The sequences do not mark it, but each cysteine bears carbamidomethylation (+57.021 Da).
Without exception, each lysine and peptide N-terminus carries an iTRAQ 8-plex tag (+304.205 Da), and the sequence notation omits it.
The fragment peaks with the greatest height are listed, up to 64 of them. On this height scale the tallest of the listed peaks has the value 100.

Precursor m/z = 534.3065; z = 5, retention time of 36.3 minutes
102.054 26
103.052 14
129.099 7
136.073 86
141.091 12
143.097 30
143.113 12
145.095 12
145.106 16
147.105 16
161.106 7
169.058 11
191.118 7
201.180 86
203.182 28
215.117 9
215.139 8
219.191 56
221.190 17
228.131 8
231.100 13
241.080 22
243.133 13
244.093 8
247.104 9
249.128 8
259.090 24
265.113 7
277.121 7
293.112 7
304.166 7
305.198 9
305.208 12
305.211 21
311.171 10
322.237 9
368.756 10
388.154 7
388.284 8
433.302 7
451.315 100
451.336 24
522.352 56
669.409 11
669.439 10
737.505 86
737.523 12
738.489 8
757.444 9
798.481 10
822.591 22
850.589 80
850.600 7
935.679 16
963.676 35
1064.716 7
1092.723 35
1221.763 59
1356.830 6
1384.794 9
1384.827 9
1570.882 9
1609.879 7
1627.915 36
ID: KLIEEYEGGLEEFAK, 99%
Modifications: only the fixed ones | Formula: C101[13C]21H195N26[15N]3O36 | Calculated monoisotopic mass: 2666.4935 Da | Explained intensity: 54% | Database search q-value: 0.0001 | Precursor neutral mass: 2666.496 Da | Order not fixed by the main ion series: L10-E11, E12-F13
Annotation: y1 at 451.315, y2 at 522.352, y4 at 798.481, b1 at 737.505, b2 at 850.600, b3 at 963.676, b4 at 1092.723, b5 at 1221.763, b6 at 1384.827, b7^2+ at 757.444, b8 at 1570.882, b9 at 1627.915, b9-H2O at 1609.879, a2 at 822.591, a3 at 935.679, a6 at 1356.830, int(IE-CO) at 215.139, int(GGL) at 228.131, int(EE-H2O) at 241.080, int(IE) at 243.133, int(EGG) at 244.093, int(EE) at 259.090, int(EY) at 293.112, immonium E at 102.054, immonium Y at 136.073, intact tag at 305.211

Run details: Taxonomy: Arachis hypogaea. Sample conditions: run type: fraction series; material: shell; extract: high-pH reversed-phase peptide fraction; itraq channels: mixed treatment conditions. The digest was prepared with trypsin. For these measurements the instrument was TripleTOF 5600.